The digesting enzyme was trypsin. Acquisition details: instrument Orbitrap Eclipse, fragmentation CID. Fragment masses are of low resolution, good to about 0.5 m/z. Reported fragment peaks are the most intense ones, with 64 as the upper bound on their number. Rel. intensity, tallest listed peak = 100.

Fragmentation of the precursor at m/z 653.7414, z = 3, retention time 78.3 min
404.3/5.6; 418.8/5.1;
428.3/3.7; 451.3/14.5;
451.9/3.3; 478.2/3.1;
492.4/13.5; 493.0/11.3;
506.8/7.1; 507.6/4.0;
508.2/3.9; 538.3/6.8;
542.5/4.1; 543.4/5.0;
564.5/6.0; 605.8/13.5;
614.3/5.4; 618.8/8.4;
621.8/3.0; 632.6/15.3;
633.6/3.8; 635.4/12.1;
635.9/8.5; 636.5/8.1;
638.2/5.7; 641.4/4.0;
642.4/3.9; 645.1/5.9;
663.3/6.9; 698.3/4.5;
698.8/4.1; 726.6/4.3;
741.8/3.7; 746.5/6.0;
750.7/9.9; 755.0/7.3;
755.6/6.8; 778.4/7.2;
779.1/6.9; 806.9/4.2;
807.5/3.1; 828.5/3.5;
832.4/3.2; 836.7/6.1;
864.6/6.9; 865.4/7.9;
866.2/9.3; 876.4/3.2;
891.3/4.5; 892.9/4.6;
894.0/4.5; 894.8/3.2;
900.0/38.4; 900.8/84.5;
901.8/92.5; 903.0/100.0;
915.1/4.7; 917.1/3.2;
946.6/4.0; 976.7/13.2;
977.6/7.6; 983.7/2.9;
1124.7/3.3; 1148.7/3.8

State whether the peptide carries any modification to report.
Yes, namely a TMTpro tag on the N-terminus, a TMTpro tag on K2 and a TMTpro tag on K9.

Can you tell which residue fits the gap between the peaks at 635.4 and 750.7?
The match is aspartate (D): gap 115.3, residue mass 115.0.

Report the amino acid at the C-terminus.
The residue is lysine (K).

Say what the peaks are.
y1 = 451.3, b3++ = 492.4, b5++ = 605.8, y6 = 976.7, y3 = 635.4, y4 = 750.7, y6 iso1 = 977.6, b2 = 836.7, y2 = 564.5, b1 = 404.3, b3 = 983.7

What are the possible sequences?
[+304.2071]-VK[+304.2071]FPEDALK[+304.2071] (confident)

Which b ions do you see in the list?
b1, b2, b3 and b5.

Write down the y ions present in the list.
y1, y2, y3, y4 and y6.

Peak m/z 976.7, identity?
m/z 976.7: y6, the last 6 residues (PEDALK), charge 1+.

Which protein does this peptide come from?
Tudor domain-containing protein 7 (Tdrd7, Q8K1H1), residues 359 to 367.